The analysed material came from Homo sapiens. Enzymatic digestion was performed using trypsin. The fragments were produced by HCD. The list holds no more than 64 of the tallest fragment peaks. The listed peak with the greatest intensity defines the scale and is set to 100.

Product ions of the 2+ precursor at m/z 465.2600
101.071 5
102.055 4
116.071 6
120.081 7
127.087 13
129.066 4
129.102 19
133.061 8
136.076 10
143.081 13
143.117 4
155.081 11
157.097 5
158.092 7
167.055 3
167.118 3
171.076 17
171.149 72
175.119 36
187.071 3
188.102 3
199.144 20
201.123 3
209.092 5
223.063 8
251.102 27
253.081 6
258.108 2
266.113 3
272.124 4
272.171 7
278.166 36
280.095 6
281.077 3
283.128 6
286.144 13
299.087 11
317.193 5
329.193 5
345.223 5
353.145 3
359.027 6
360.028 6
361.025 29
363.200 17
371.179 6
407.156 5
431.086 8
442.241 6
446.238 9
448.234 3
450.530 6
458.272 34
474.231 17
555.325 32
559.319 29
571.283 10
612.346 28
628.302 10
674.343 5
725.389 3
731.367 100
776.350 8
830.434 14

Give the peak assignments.
y1: 175.12
y3: 317.19
y4: 446.24
y5: 559.32
y6: 674.34
y7: 731.37
y8: 830.43
b2: 199.14
y1-17: 158.09
a2: 171.15
internal-VGD: 272.12
E immonium: 102.06

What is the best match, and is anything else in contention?
VVGDLEAAR (prob. 0.90)